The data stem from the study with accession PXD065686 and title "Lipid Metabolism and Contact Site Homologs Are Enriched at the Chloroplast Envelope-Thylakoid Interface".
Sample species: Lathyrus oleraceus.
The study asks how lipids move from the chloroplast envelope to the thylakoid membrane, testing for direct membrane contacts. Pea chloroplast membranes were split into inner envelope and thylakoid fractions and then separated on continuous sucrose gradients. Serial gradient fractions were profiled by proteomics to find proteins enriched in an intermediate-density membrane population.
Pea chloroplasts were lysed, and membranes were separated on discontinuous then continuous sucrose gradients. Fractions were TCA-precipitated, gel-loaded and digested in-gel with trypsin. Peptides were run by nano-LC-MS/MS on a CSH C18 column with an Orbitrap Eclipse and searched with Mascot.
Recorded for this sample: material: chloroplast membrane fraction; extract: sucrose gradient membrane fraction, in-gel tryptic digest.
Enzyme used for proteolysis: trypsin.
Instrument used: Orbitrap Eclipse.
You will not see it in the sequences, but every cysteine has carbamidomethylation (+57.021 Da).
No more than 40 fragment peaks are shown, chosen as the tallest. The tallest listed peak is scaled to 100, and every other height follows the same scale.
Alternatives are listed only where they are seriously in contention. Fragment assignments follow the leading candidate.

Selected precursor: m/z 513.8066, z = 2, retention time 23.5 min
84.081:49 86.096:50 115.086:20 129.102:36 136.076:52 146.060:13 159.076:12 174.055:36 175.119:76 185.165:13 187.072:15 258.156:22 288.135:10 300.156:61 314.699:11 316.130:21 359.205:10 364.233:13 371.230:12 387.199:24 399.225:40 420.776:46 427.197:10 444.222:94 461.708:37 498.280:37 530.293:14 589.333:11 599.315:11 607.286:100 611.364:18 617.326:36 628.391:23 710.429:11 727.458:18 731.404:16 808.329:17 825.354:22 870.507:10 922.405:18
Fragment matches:
175.119 → y1
258.156 → y4 2+
628.391 → y5
314.699 → y5 2+
727.458 → y6
364.233 → y6 2+
420.776 → y7 2+
187.072 → b2
300.156 → b3
399.225 → b4
498.280 → y4-NH3
611.364 → y5-NH3
710.429 → y6-NH3
159.076 → a2
371.230 → a4
86.096 → immonium L/I
Suggested sequence: GEIVIPSRR (confidence 0.99)
Mods: none
Molecular formula: C44H79N15O13
Theoretical neutral mass: 1025.5982 Da
Mass error: +0.5 ppm
Matched intensity: 41%
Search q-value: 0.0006
Protein's organism: Pisum sativum
Observed mass: 1025.599 Da
Order taken from the database: G1-E2, P6-R8